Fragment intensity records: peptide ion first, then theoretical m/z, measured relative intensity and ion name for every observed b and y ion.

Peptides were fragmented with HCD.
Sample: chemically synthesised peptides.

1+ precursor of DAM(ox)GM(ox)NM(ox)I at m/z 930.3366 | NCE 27
• 279.137/110 y2
• 334.107/270 b3
• 391.128/400 b4
• 393.180/739 y3
• 538.164/919 b5
• 540.216/280 y4
• 597.237/779 y5
• 652.207/669 b6
• 744.273/779 y6
• 799.242/999 b7

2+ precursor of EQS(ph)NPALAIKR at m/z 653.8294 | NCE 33
• 175.119/190 y1
• 258.108/60 b2
• 303.214/130 y2
• 384.758/200 y7++
• 416.298/130 y3
• 441.780/30 y8++
• 487.335/350 y4
• 600.419/290 y5
• 671.456/180 y6
• 768.509/999 y7
• 882.552/190 y8
• 1049.550/50 y9

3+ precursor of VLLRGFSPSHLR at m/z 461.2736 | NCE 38
• 175.119/669 y1
• 213.135/160 y3++
• 213.160/140 b2
• 256.651/50 y4++
• 270.187/60 b5++
• 288.203/310 y2
• 305.177/180 y5++
• 348.693/30 y6++
• 425.262/400 y3
• 482.345/70 b4
• 512.294/679 y4
• 528.789/90 y9++
• 539.366/70 b5
• 585.331/759 y10++
• 609.347/669 y5
• 641.873/999 y11++
• 686.435/140 b6
• 696.379/140 y6
• 773.467/220 b7
• 843.447/50 y7
• 900.469/230 y8
• 957.552/20 b9